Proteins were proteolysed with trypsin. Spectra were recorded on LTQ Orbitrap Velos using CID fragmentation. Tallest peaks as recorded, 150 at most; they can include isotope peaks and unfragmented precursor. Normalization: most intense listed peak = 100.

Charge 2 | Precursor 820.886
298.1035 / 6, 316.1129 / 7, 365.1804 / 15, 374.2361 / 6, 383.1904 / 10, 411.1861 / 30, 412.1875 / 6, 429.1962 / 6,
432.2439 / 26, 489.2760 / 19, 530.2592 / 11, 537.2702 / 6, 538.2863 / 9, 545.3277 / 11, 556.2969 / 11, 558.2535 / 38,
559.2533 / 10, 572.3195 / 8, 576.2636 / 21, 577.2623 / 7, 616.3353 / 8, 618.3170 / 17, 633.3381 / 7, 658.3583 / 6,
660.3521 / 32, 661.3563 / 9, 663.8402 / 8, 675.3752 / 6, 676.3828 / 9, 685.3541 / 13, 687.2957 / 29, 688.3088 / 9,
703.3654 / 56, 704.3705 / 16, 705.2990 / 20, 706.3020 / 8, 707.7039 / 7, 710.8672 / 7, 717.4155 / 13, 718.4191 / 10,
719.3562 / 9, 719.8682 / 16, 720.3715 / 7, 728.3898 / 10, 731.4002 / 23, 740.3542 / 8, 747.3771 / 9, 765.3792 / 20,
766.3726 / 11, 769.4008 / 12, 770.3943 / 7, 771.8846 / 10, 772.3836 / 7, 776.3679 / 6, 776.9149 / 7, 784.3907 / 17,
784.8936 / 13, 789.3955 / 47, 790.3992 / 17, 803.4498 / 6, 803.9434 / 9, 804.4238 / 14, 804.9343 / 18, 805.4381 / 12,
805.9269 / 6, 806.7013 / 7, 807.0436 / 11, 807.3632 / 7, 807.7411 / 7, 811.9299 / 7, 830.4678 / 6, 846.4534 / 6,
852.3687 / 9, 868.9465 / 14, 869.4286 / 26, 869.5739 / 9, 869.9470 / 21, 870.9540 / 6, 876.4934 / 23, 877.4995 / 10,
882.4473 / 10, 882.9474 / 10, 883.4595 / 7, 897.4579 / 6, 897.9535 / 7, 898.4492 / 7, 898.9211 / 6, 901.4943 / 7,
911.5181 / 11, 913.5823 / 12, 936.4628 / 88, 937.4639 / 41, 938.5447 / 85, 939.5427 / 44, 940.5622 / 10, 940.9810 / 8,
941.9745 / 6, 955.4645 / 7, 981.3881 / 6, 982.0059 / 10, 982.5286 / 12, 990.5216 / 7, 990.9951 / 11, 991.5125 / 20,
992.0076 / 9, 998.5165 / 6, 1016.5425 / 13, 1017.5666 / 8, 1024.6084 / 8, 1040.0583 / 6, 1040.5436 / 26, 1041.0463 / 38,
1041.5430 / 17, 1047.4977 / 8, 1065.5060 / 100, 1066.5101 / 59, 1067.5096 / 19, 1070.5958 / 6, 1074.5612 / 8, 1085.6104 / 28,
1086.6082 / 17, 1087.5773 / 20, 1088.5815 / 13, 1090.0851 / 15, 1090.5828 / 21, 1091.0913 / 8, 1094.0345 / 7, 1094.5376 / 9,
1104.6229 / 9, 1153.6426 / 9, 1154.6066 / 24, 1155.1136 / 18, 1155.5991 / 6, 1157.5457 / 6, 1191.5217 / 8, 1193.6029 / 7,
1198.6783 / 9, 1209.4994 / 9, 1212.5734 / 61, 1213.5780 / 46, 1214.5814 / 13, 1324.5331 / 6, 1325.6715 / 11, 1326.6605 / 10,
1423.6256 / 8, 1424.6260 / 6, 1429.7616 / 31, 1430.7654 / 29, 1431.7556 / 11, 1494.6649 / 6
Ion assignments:
* 432.2439 = y4
* 545.3277 = y5
* 660.3521 = y6
* 789.3955 = y7
* 936.4628 = y8
* 1065.5060 = y9
* 1212.5734 = y10
* 316.1129 = b3
* 429.1962 = b4
* 576.2636 = b5
* 705.2990 = b6
* 852.3687 = b7
* 1423.6256 = b12
* 1494.6649 = b13
* 1047.4977 = y9-H2O
* 298.1035 = b3-H2O
* 411.1861 = b4-H2O
* 558.2535 = b5-H2O
* 687.2957 = b6-H2O
* 1191.5217 = b10-H2O
* 537.2702 = internal LFEF
* 412.1875 = b4-H2O iso1
* 559.2533 = b5-H2O iso1
* 577.2623 = b5 iso1
* 661.3563 = y6 iso1
* 706.3020 = b6 iso1
* 790.3992 = y7 iso1
* 937.4639 = y8 iso1
* 1066.5101 = y9 iso1
* 1067.5096 = y9 iso2
* 1213.5780 = y10 iso1
* 1214.5814 = y10 iso2
* 1424.6260 = b12 iso1
Sequences that fit:
1) EGELFEFEDLDVAK | 99%
Mods: none; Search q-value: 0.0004; Precursor neutral mass: 1639.757 Da